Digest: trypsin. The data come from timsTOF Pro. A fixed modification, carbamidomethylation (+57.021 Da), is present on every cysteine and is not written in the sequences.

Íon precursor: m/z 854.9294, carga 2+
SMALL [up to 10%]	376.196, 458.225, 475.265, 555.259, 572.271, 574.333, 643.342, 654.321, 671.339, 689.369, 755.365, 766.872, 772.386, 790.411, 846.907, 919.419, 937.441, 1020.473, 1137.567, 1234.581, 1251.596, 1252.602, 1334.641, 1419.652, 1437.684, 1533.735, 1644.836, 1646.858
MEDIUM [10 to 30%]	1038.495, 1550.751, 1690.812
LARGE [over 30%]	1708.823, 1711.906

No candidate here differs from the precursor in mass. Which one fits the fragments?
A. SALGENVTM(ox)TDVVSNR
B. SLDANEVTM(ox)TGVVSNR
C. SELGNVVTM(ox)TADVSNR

A, namely SALGENVTM(ox)TDVVSNR. The b and y ions that match come to 18 for A, 4 for B and 4 for C.

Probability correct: 0.90
Matched peaks:
1708.823 p
1038.495 y9
1550.751 y14
1437.684 y13
671.339 b7
937.441 y8
475.265 y4
919.419 b9
790.411 y7
376.196 y3
1137.567 y10
654.321 b7-NH3
1533.735 y14-NH3
572.271 b6
689.369 y6
772.386 b8
1234.581 b12
574.333 y5
1419.652 y13-H2O
755.365 b8-NH3
458.225 b5
643.342 a7
1251.596 y11
766.872 y14-H2O²⁺
1020.473 b10